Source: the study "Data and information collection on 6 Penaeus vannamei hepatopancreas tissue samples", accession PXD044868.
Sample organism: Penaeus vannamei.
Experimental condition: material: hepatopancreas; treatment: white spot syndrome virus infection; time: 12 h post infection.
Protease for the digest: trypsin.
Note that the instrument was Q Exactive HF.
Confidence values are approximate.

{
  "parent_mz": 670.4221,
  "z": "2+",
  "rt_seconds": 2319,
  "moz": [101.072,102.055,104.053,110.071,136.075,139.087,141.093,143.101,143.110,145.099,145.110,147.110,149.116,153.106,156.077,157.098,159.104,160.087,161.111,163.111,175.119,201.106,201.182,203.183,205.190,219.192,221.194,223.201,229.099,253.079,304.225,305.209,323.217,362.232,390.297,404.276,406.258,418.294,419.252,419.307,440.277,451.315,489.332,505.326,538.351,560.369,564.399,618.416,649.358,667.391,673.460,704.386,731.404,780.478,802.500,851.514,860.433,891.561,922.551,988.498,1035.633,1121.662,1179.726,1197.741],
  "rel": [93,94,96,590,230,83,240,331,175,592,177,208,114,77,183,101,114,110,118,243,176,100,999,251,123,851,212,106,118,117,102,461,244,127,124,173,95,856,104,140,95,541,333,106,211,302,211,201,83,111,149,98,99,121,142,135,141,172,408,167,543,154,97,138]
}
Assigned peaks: 451.32: y1; 538.35: y2; 667.39: y3; 780.48: y4; 851.51: y5; 922.55: y6; 418.29: b1; 489.33: b2; 560.37: b3; 673.46: b4; 802.50: b5; 390.30: a1; 102.06: imm E
Candidates: {"[iTRAQ8plex]-IAALESK[iTRAQ8plex]": "99%"}
Modified residues: an iTRAQ 8-plex tag on the N-terminus and an iTRAQ 8-plex tag on K7
Formula: C46[13C]14H106N14[15N]2O17
Theoretical neutral mass: 1338.8332 Da
Precursor mass error: -2.7 ppm
Share of listed intensity explained: 25%
Bonds covered: 6 of 6
Species: Penaeus vannamei
Neutral mass: 1338.830 Da
Peptide ends: one end was not made by the enzyme
Residues the ladder does not order: none